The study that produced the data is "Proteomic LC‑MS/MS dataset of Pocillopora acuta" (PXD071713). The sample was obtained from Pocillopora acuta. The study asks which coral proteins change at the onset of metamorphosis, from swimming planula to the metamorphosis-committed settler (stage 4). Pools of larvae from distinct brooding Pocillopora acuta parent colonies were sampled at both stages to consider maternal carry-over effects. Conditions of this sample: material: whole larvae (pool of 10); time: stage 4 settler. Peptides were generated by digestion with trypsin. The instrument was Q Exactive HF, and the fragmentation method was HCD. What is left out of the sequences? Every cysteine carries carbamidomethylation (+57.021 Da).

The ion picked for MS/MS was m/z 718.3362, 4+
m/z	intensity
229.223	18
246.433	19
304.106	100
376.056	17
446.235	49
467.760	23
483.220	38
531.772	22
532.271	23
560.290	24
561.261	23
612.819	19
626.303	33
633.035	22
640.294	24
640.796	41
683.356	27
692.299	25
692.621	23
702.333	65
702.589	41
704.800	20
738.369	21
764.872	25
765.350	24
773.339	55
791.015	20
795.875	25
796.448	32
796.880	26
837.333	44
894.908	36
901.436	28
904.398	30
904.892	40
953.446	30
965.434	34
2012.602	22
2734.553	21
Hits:
- FRHELIHEGCPVDDTVKM[Oxidation]EDSPSR (0.90)
Elemental formula: C120H188N36O42S2; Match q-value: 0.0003; Order taken from the database: F1-L5, H7-E8, P11-V12, D14-V16, M18-E19, S21-R24
Fragment annotation:
229.223	18	?
246.433	19	?
304.106	100	?
376.056	17	?
446.235	49	y4
467.760	23	?
483.220	38	y8^2
531.772	22	b8^2
532.271	23	b8^2+i
560.290	24	b9^2
561.261	23	y5
612.819	19	?
626.303	33	?
633.035	22	?
640.294	24	b10^2
640.796	41	y11^2
683.356	27	b5
692.299	25	y18^3
692.621	23	?
702.333	65	precursor-64^4
702.589	41	precursor-64^4+i
704.800	20	?
738.369	21	b12^2
764.872	25	?
765.350	24	?
773.339	55	y7-64
791.015	20	?
795.875	25	b13^2
796.448	32	b6
796.880	26	?
837.333	44	y7
894.908	36	b15-18^2
901.436	28	y8-64
904.398	30	?
904.892	40	y16^2
953.446	30	b16^2
965.434	34	y8
2012.602	22	?
2734.553	21	?